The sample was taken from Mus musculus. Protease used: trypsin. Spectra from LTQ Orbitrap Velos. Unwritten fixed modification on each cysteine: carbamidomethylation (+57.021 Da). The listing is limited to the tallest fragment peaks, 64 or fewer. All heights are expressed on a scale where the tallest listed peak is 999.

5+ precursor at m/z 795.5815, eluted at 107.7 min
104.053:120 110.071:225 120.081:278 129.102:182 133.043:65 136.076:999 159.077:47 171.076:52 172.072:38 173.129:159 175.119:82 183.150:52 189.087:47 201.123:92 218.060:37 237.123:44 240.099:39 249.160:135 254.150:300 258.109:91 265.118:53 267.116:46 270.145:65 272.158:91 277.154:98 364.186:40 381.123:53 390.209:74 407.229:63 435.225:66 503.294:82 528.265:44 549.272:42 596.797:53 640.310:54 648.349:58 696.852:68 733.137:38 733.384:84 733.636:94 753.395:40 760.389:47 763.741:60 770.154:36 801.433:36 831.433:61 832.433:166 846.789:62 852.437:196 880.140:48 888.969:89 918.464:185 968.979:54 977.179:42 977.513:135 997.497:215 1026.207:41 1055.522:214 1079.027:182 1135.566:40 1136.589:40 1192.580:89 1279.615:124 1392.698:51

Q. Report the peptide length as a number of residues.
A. 37 residues.

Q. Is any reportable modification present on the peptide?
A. None to report.

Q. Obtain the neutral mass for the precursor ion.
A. The value is 3972.871 Da, the product of (m/z − 1.00728) and 5.

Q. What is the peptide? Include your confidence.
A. ASLYLSTNNGNMYTSSLYGCLASLLSHHSAQELAGSR
Match confidence: very high, 99%
Other possibilities: none

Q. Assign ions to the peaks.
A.
104.053: imm. M
110.071: imm. H
133.043: imm. C(cam)
136.076: imm. Y
159.077: b2
171.076: ST-18 internal
172.072: NG internal
173.129: SL-28 internal
175.119: y1
189.087: ST internal
201.123: SL internal
218.060: GC internal
237.123: YT-28 internal
240.099: QE-18 internal
249.160: LY-28 internal
254.150: b3-18
258.109: QE internal
265.118: YT internal
272.158: b3
277.154: LY internal
364.186: SLY internal
381.123: YGC internal
390.209: y4
407.229: a4
435.225: b4
503.294: y5
528.265: y10^2+
596.797: y11^2+
640.310: y12^2+
696.852: y13^2+
753.395: y14^2+
760.389: y7
831.433: y8
832.433: y16^2+
888.969: y17^2+
918.464: y9
968.979: y18^2+
997.497: y19^2+
1055.522: y10
1079.027: y20^2+
1135.566: y21^2+
1192.580: y11
1279.615: y12
1392.698: y13

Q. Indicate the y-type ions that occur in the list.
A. y1, y4, y5, y7, y8, y9, y10, y11, y12, y13, y14, y16, y17, y18, y19, y20 and y21.

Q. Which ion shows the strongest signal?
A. You are looking at imm. Y at m/z 136.076, which corresponds to the immonium ion of tyrosine.